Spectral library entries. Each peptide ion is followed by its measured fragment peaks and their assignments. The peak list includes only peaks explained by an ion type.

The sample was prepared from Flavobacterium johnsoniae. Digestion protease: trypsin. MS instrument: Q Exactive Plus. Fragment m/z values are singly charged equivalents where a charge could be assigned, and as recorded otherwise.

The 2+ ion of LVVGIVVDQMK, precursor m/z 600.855
1) 84.081	8 immonium K-NH3
2) 86.097	100 immonium L/I
3) 129.102	8 y1-H2O
4) 130.086	3 y1-NH3
5) 147.112	4 y1
6) 157.097	3 int. VG
7) 171.149	3 int. VV-CO
8) 185.164	72 a2
9) 199.143	3 int. VV
10) 213.159	56 b2
11) 216.096	2 int. DQ-CO
12) 244.092	2 int. DQ
13) 270.181	14 int. VGI
14) 278.152	4 y2
15) 341.254	4 a4
16) 343.160	4 int. VDQ
17) 369.248	13 b4
18) 388.199	3 y3-H2O
19) 389.185	7 y3-NH3
20) 406.213	7 y3
21) 454.339	2 a5
22) 474.201	2 int. VDQM
23) 482.331	2 b5
24) 521.237	16 y4
25) 620.306	26 y5
26) 719.373	37 y6
27) 832.453	12 y7
28) 889.477	46 y8
29) 988.546	58 y9
Match confidence: 0.99

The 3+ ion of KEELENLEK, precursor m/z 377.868
1) 84.045	33 immonium E-H2O
2) 84.081	88 immonium K-NH3
3) 86.097	100 immonium L/I
4) 87.056	22 immonium N
5) 102.055	39 immonium E
6) 129.102	69 y1-H2O
7) 130.086	28 y1-NH3
8) 147.113	31 y1
9) 258.144	19 b2
10) 276.152	11 y2
11) 387.186	10 b3
12) 500.274	12 b4
13) 503.282	11 y4
Match confidence: 0.99

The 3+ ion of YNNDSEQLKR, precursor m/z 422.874
1) 136.076	100 immonium Y
2) 175.119	8 y1
3) 230.076	5 int. ND
4) 278.115	4 b2
5) 303.212	3 y2
6) 380.719	10 y6++
7) 438.230	4 y7++
8) 544.359	8 y4
9) 760.434	6 y6
10) 989.499	7 y8
11) 1103.543	10 y9
Match confidence: 0.99

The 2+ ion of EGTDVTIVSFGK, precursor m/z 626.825
1) 102.055	4 a1
2) 120.080	11 immonium F
3) 129.102	12 y1-H2O
4) 147.112	5 y1
5) 169.061	3 b2-H2O
6) 186.124	4 y2-H2O
7) 187.072	4 b2
8) 201.122	4 int. VT
9) 204.133	23 y2
10) 215.102	3 int. DV
11) 215.139	4 int. TI
12) 270.107	8 b3-H2O
13) 314.205	4 int. VTI
14) 351.201	19 y3
15) 385.134	38 b4-H2O
16) 403.146	11 b4
17) 438.237	39 y4
18) 484.204	5 b5-H2O
19) 537.303	45 y5
20) 585.247	7 b6-H2O
21) 650.388	23 y6
22) 751.432	100 y7
23) 850.504	7 y8
24) 965.528	13 y9
Match confidence: 0.99

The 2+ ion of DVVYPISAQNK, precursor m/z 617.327
1) 86.097	24 immonium L/I
2) 129.102	60 y1-H2O
3) 130.086	16 y1-NH3
4) 136.076	19 immonium Y
5) 147.113	25 y1
6) 183.149	14 int. PI-CO
7) 187.108	49 a2
8) 211.144	6 int. PI
9) 215.102	81 b2
10) 244.130	11 y2-NH3
11) 261.122	5 int. YP
12) 314.172	52 b3
13) 379.212	16 y7++
14) 460.249	12 y4
15) 547.283	20 y5
16) 757.420	100 y7
17) 920.480	34 y8
Match confidence: 0.99